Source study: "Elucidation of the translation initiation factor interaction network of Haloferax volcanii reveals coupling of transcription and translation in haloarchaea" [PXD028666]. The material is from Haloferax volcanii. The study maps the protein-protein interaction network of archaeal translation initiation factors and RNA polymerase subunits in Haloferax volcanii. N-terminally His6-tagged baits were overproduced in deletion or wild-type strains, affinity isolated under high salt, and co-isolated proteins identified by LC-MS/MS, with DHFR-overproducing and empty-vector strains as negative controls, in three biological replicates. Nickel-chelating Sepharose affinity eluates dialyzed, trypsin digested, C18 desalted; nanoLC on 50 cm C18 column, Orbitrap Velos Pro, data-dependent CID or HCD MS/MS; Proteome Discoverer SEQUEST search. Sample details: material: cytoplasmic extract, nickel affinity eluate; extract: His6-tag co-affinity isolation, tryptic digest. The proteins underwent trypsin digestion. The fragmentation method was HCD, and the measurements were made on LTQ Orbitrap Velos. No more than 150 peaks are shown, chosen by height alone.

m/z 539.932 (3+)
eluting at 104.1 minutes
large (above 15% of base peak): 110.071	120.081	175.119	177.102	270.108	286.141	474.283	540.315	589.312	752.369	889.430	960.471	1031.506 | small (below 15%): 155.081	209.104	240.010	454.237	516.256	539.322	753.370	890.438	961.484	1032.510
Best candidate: GFPGDLAAHYDWLR
Assignment confidence: almost certain
Modifications: none
Elemental formula: C76H104N20O20
Theoretical neutral mass: 1616.7736 Da
Share of listed intensity explained: 93%
Observed mass: 1616.774 Da
Order not fixed by the main ion series: G1-L6, W12-L13
Explained peaks: 110.071 imm. H; 120.081 imm. F; 155.081 internal PG; 175.119 y1; 177.102 a2; 209.104 internal AH; 270.108 internal PGD; 286.141 internal GDL; 474.283 y3; 516.256 y8^2; 589.312 y4; 752.369 y5; 753.370 y5+i; 889.430 y6; 890.438 y6+i; 960.471 y7; 1031.506 y8; 1032.510 y8+i